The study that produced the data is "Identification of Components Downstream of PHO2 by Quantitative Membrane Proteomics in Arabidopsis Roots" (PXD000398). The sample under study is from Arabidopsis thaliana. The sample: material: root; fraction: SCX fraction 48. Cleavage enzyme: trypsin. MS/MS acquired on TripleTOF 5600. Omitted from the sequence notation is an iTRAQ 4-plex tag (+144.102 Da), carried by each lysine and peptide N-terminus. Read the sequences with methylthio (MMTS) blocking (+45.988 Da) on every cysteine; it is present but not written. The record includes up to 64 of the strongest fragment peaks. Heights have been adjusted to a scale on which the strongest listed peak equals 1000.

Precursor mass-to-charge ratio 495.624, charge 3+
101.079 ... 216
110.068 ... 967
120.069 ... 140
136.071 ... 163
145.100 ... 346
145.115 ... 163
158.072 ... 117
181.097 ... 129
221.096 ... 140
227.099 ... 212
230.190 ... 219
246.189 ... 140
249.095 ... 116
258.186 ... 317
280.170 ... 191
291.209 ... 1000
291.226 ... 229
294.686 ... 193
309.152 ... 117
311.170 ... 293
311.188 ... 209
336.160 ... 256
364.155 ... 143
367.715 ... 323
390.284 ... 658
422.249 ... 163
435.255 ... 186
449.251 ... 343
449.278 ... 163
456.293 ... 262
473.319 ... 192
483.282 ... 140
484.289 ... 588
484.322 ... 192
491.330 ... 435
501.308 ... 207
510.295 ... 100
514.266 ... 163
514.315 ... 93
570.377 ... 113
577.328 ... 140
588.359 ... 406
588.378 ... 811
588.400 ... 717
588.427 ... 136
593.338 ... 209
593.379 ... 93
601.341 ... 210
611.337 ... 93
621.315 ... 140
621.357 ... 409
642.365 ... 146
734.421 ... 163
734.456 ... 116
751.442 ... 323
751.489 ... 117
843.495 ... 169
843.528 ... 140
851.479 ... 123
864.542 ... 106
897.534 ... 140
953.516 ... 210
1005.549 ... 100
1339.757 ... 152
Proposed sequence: LPEHLYPTVK, probability 99%
Mods: only the fixed ones
Bonds covered: 6 of 9
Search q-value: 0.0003
Marked peaks: 367.715 = b5 2+, 390.284 = y2, 449.251 = b6 2+, 456.293 = a3, 473.319 = y3-H2O, 484.289 = b3, 491.330 = y3, 501.308 = y7 2+, 570.377 = y4-H2O, 588.378 = y4, 621.357 = b4, 734.421 = b5, 751.442 = y5, 864.542 = y6